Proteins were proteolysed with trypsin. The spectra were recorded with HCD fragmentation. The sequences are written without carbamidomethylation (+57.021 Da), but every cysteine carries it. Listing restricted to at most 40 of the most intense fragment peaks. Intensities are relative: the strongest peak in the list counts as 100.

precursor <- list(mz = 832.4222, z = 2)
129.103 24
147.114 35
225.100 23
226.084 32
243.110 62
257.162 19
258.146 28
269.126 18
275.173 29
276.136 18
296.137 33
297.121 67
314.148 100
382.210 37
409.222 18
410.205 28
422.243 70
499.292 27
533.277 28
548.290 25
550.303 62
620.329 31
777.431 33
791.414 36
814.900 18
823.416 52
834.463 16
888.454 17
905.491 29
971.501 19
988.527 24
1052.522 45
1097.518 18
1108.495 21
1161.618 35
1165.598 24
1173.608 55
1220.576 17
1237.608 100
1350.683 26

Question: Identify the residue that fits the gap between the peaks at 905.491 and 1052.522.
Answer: The gap comes to 147.031. The residue that fits is methionine (M) with oxidation, residue mass 147.035.

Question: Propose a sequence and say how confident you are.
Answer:
* QNALGQM[Oxidation]QNIQFQK, 99%

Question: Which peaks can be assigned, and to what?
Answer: 129.103 [y_1-H2O], 147.114 [y_1], 225.100 [b_2-H2O], 226.084 [b_2-NH3], 243.110 [b_2], 257.162 [y_2-H2O], 258.146 [y_2-NH3], 275.173 [y_2], 276.136 [int QF], 296.137 [b_3-H2O], 297.121 [b_3-NH3], 314.148 [b_3], 409.222 [b_4-H2O], 410.205 [b_4-NH3], 422.243 [y_3], 533.277 [y_4-NH3], 550.303 [y_4], 777.431 [y_6], 823.416 [parent-H2O^2+], 905.491 [y_7], 988.527 [y_8-CH4SO], 1052.522 [y_8], 1097.518 [b_10-NH3], 1173.608 [y_10-CH4SO], 1220.576 [y_10-NH3], 1237.608 [y_10], 1350.683 [y_11]